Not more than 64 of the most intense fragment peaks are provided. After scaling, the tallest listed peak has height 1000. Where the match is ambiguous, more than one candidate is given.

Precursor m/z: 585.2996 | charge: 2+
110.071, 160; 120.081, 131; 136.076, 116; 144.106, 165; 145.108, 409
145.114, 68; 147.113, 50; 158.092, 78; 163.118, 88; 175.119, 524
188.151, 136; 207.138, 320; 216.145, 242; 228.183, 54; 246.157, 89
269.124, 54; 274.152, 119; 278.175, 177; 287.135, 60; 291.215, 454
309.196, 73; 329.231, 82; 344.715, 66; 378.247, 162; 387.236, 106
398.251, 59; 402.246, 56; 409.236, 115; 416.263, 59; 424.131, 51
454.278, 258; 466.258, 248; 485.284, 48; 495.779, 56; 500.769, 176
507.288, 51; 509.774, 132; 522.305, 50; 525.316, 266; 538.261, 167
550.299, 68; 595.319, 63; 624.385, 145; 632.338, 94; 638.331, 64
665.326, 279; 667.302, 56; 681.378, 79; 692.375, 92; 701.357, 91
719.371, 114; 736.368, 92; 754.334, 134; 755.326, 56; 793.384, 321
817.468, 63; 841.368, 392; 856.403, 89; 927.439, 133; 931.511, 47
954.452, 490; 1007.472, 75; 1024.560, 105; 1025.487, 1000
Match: (+144.10)-ALSSESFER
Probability: 0.99
Molecular formula: C47[13C]3H80N13[15N]O18; Error: +0.0 ppm; Explained intensity: 34%; Source protein: [Pyruvate dehydrogenase (acetyl-transferring)] kinase isozyme 3, mitochondrial (Pdk3, Q922H2); Taxon: Mus musculus; Order not shown by the fragments: F7-E8
Fragment ions:
120.081 → immonium F
145.108 → intact tag
158.092 → y1-NH3
175.119 → y1
188.151 → a1
216.145 → b1
287.135 → y2-NH3
329.231 → b2
398.251 → b3-H2O
416.263 → b3
485.284 → b4-H2O
538.261 → y4
632.338 → b5
667.302 → y5
701.357 → b6-H2O
719.371 → b6
754.334 → y6
841.368 → y7
954.452 → y8

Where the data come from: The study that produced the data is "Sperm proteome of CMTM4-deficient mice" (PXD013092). organism=Mus musculus. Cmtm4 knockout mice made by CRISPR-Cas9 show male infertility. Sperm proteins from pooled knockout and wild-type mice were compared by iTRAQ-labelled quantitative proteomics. Sample conditions: material: sperm; itraq mix: Cmtm4 knockout and wild type. For digestion, trypsin was used. Spectrometer: Q Exactive.